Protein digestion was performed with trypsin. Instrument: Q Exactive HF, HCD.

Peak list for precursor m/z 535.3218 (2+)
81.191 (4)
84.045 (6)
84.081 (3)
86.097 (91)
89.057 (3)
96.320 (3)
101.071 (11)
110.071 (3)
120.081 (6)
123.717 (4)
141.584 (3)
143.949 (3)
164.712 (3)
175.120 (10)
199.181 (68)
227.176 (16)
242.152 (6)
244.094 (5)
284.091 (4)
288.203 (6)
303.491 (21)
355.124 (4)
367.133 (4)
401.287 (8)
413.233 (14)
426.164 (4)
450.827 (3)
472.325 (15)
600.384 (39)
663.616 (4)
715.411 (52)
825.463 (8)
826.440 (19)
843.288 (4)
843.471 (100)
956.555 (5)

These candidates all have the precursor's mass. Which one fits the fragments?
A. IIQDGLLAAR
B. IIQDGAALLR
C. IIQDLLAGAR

Candidate B. In terms of matched b and y ions, the counts are 6 for A, 9 for B and 6 for C.

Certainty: high
Fragment annotation: 84.045 [immonium Q-NH3] | 86.097 [immonium L/I] | 101.071 [immonium Q] | 175.120 [y(1)] | 199.181 [a(2)] | 227.176 [b(2)] | 242.152 [int IQ] | 244.094 [int QD] | 288.203 [y(2)] | 401.287 [y(3)] | 413.233 [y(8)-H2O++] | 472.325 [y(4)] | 600.384 [y(6)] | 715.411 [y(7)] | 825.463 [y(8)-H2O] | 826.440 [y(8)-NH3] | 843.471 [y(8)] | 956.555 [y(9)]